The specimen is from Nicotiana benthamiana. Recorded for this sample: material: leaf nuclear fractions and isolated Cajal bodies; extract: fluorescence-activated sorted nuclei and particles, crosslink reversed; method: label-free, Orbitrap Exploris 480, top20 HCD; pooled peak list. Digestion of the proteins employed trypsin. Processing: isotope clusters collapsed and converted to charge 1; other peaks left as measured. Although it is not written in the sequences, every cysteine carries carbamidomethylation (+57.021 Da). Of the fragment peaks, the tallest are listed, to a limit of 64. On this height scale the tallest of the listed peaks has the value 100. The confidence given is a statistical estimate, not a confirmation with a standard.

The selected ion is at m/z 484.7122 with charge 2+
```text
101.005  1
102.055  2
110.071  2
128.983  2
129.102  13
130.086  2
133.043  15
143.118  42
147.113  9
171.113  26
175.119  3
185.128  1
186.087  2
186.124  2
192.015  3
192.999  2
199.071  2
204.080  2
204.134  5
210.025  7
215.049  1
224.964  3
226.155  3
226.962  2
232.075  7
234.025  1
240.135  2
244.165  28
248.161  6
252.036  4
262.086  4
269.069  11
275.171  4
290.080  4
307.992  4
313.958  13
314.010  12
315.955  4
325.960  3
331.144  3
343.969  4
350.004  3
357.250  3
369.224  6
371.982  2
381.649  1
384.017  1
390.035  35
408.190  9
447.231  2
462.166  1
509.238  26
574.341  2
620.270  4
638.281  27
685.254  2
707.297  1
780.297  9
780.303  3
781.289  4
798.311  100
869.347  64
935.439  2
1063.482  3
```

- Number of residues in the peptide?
  Residues: 8.

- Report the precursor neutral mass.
  First m/z − 1.00728, then × 2: 967.410 Da.

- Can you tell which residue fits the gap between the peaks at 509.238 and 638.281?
  Delta = 129.043; match: glutamate (E) (residue mass 129.043).

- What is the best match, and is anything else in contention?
  VACETCTK, confident, 99%

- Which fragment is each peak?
  102.055 → Imm-E
129.102 → y1-H2O
130.086 → y1-NH3
133.043 → Imm-C(cam)
143.118 → a2
147.113 → y1
171.113 → b2
204.080 → AC-CO internal
232.075 → AC internal
248.161 → y2
262.086 → TC internal
290.080 → CE internal
331.144 → b3
408.190 → y3
462.166 → ACET internal
509.238 → y4
620.270 → y5-H2O
638.281 → y5
780.303 → y6-H2O
781.289 → y6-NH3
798.311 → y6
869.347 → y7

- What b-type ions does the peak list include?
  b2 and b3.